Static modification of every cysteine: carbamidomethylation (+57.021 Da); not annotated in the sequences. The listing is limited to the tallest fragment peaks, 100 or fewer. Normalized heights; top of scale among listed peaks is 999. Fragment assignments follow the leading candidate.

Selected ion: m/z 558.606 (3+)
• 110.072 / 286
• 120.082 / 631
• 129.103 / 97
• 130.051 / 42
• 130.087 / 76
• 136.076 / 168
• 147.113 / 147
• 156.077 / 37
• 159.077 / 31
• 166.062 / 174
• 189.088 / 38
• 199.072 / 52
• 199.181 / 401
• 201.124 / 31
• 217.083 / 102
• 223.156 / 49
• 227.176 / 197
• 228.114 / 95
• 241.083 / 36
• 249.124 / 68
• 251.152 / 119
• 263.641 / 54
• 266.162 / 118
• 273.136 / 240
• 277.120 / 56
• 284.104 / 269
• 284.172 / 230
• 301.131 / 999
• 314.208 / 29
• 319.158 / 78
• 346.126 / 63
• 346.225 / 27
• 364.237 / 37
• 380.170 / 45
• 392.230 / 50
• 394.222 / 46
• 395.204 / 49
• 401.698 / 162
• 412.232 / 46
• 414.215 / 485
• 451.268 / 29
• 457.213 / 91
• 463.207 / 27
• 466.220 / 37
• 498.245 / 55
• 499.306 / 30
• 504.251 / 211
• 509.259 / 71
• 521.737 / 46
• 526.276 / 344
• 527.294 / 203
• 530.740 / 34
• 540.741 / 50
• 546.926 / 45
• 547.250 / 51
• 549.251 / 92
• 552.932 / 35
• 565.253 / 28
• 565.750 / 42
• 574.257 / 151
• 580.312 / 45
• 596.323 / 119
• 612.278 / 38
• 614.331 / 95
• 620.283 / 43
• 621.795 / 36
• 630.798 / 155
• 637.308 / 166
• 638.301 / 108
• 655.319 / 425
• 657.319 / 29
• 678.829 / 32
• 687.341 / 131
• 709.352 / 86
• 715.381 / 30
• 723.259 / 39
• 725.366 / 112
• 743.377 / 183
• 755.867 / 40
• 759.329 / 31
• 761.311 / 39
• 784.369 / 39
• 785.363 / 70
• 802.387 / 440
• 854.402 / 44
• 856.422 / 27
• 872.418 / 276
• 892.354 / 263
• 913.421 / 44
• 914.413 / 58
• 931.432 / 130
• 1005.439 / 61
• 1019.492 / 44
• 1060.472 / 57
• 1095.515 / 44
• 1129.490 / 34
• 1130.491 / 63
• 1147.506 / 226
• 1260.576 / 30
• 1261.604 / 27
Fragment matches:
m/z 301.131: b2
m/z 120.082: imm(F)
m/z 414.215: b3
m/z 802.387: y6
m/z 655.319: y5
m/z 199.181: LL-CO internal
m/z 526.276: y4
m/z 110.072: imm(H)
m/z 872.418: b7
m/z 273.136: a2
m/z 284.172: y2
m/z 1147.506: y9
m/z 504.251: y12 3+
m/z 527.294: b4
m/z 227.176: LL internal
m/z 743.377: b6
m/z 136.076: imm(Y)
m/z 637.308: y5-H2O
m/z 401.698: y6 2+
m/z 630.798: y10 2+
m/z 574.257: y9 2+
m/z 147.113: y1
m/z 687.341: y11 2+
m/z 931.432: y7
m/z 596.323: b5-H2O
m/z 251.152: HL internal
m/z 266.162: y2-H2O
m/z 725.366: b6-H2O
m/z 217.083: SE internal
m/z 129.103: y1-H2O
m/z 614.331: b5
m/z 457.213: y7-H2O 2+
m/z 319.158: y5-H2O 2+
m/z 130.087: y1-NH3
m/z 785.363: y6-NH3
m/z 249.124: EF-CO internal
m/z 346.126: SEE internal
m/z 1060.472: y8
m/z 277.120: EF internal
m/z 263.641: y4 2+
m/z 199.072: SE-H2O internal
m/z 223.156: HL-CO internal
m/z 395.204: y3-NH3
m/z 412.232: y3
m/z 521.737: y8-H2O 2+
m/z 394.222: y3-H2O
m/z 380.170: NQH internal
m/z 854.402: b7-H2O
m/z 913.421: y7-H2O
m/z 1019.492: b8
m/z 755.867: y12 2+
m/z 784.369: y6-H2O
m/z 189.088: SE-CO internal
m/z 466.220: y7 2+
m/z 364.237: HLL internal
m/z 621.795: y10-H2O 2+
m/z 552.932: p-NH3 3+
m/z 1129.490: y9-H2O
m/z 530.740: y8 2+
m/z 678.829: y11-NH3 2+
m/z 201.124: LS internal
m/z 715.381: a6
m/z 499.306: a4
m/z 314.208: LLS internal
m/z 451.268: HLLS internal
m/z 565.253: y9-H2O 2+
Best candidate: YHLLSEEFENQHK
How sure: 99%
Theoretical neutral mass: 1672.7845 Da
Share of listed intensity explained: 81%
Residues whose order the peaks leave open: none

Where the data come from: Sampled organism(s): Homo sapiens. The method of fragmentation was HCD.